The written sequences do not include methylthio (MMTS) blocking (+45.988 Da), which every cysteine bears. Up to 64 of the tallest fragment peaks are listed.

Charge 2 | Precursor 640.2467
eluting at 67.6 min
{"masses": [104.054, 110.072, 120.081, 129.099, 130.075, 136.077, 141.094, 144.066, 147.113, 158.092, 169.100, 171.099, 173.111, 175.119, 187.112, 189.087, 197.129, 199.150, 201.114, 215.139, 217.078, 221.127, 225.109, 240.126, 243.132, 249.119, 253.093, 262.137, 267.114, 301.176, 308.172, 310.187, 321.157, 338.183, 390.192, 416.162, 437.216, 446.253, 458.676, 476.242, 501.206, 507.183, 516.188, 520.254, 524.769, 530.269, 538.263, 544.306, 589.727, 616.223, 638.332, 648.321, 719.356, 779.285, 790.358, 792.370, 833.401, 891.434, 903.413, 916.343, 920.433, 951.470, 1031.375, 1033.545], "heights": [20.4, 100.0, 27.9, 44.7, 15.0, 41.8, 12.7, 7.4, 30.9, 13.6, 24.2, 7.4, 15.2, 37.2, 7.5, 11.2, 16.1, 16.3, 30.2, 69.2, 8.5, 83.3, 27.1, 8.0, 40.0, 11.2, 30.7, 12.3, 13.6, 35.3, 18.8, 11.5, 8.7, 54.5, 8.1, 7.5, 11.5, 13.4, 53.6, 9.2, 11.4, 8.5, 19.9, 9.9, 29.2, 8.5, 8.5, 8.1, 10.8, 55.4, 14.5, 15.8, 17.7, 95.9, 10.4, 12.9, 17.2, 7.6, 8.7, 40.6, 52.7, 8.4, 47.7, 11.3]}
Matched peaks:
ion	m/z
immonium H	110.072
y5	779.285
a2	221.127
y4	616.223
y2	338.183
y6^2+	458.676
y7	1031.375
immonium Y	136.077
y6	916.343
y1	175.119
int(DH)	253.093
immonium F	120.081
y7^2+	516.188
y1-NH3	158.092
b4	501.206
b2	249.119
y8^2+	589.727
y2-NH3	321.157
y7-H2O^2+	507.183
Candidate: TFDHYCEYR
Match confidence: firm, 99%
Other possibilities: none
Molecular formula: C56H74N14O17S2; Theoretical neutral mass: 1278.4798 Da; Precursor mass error: -0.7 ppm; Share of listed intensity explained: 49%; Cleavages seen: 7 of 8; Protein match: Dynein heavy chain, cytosolic (DYNC1H1, F1NKL4); Position in protein: 2640-2648; Protein's organism: Gallus gallus; Residues whose order the peaks leave open: C6-E7

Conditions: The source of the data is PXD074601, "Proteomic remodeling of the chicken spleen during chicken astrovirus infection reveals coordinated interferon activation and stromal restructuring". Sample from Gallus gallus. The sample: strain: specific-pathogen-free White Leghorn; material: spleen; time: 4 days post-infection. Digestion of the proteins employed trypsin. Mass spectrometer used: Q Exactive.